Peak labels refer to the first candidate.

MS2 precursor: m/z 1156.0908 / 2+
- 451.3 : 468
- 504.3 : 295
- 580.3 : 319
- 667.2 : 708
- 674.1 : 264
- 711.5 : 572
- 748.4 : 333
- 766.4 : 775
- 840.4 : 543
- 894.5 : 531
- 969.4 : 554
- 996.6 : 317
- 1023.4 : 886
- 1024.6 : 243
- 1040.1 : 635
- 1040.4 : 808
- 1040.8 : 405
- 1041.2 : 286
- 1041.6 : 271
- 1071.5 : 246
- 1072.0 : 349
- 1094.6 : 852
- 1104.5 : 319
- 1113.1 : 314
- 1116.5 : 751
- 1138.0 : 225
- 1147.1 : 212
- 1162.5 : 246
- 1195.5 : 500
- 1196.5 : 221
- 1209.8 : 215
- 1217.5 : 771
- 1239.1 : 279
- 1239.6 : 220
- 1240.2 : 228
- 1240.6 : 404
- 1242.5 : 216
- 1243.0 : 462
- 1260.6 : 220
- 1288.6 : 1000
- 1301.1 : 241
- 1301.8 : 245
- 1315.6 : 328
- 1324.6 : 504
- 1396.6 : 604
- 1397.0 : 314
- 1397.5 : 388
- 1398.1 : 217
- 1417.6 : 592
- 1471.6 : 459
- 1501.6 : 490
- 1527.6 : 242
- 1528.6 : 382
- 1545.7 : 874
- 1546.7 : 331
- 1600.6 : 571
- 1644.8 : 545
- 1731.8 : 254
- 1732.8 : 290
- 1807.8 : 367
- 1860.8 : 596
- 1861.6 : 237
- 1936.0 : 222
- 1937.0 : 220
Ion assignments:
y1 +K(tmtpro): 451.3
y2 +E: 580.3
y3 +M: 711.5
y4 +E: 840.4
y5 +E: 969.4
y6 +F: 1116.5
y7 +T: 1217.5
y8 +A: 1288.6
y9 +E: 1417.6
y10 +Q: 1545.7
y11 +V: 1644.8
y12 +Y: 1807.8
y13 +Q: 1936.0
b2 +(tmtpro)-AQ: 504.3
b3 +Y: 667.2
b4 +V: 766.4
b5 +Q: 894.5
b6 +E: 1023.4
b7 +A: 1094.6
b8 +T: 1195.5
b10 +FE: 1471.6
b11 +E: 1600.6
b12 +M: 1731.8
b13 +E: 1860.8
b4-H2O: 748.4
b9-H2O: 1324.6
precursor-H2O^2: 1147.1
b6+i: 1024.6
b8+i: 1196.5
y10+i: 1546.7
b12+i: 1732.8
b13+i: 1861.6
y13+i: 1937.0
Best hit: (tmtpro)-AQYVQEATFEEMEK(tmtpro) (99%)
Formula: C90[13C]14H161N19[15N]4O33S
Error: -1.2 ppm
Backbone bonds with an ion: 13 of 13
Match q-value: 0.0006
Neutral mass: 2310.167 Da
Termini: one end was not made by the enzyme
Order taken from the database: none

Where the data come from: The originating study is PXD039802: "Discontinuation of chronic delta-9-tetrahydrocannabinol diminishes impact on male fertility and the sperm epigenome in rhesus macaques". The sample comes from Macaca mulatta. Sample details: run type: fraction series; material: seminal fluid; mixed conditions: pre-THC, moderate THC, heavy THC and post-discontinuation samples plus pooled reference. The protease used was trypsin. The spectra were recorded on Orbitrap Fusion. Fragment m/z values are accurate only to about 0.5.